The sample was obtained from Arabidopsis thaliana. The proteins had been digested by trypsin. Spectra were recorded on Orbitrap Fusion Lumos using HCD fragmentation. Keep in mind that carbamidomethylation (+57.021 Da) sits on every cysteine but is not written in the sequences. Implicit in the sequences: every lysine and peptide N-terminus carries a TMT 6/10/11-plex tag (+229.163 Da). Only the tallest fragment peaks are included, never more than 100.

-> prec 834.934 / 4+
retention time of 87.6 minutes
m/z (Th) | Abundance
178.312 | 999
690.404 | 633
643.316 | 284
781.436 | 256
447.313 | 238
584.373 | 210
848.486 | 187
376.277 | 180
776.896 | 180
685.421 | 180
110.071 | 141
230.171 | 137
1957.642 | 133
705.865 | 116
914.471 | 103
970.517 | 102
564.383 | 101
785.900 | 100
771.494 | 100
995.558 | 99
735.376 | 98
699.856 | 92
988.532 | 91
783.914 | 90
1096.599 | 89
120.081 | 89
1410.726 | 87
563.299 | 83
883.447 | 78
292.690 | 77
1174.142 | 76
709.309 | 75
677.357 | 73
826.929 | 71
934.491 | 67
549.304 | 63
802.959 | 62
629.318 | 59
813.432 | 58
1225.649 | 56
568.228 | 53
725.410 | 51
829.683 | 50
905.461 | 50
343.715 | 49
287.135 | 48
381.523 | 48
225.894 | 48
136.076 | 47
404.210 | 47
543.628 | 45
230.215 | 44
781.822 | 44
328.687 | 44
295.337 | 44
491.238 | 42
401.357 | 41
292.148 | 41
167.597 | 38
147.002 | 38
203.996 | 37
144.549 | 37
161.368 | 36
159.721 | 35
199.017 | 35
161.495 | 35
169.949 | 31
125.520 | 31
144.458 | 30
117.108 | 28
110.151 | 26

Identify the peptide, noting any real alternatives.
VFVDPGGSHCIATVTGVGGAETFYTHAK, probability 99%

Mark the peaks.
imm. H 110.071
imm. F 120.081
imm. Y 136.076
cleaved tag 230.171
y3++ 292.690
y1 376.277
y2 447.313
b9++ 563.299
y3 584.373
b10++ 643.316
y10++ 677.357
y4 685.421
b4 690.404
b11++ 699.856
y11++ 705.865
b12++ 735.376
b13-H2O++ 776.896
y13++ 783.914
b13++ 785.900
y5 848.486
b16-H2O++ 905.461
b16++ 914.471
y16++ 934.491
b8-H2O 970.517
b8 988.532
y6 995.558
y7 1096.599
y8 1225.649
y11 1410.726

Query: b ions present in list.
b4, b8, b9, b10, b11, b12, b13 and b16.

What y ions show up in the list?
y1, y2, y3, y4, y5, y6, y7, y8, y10, y11, y13 and y16.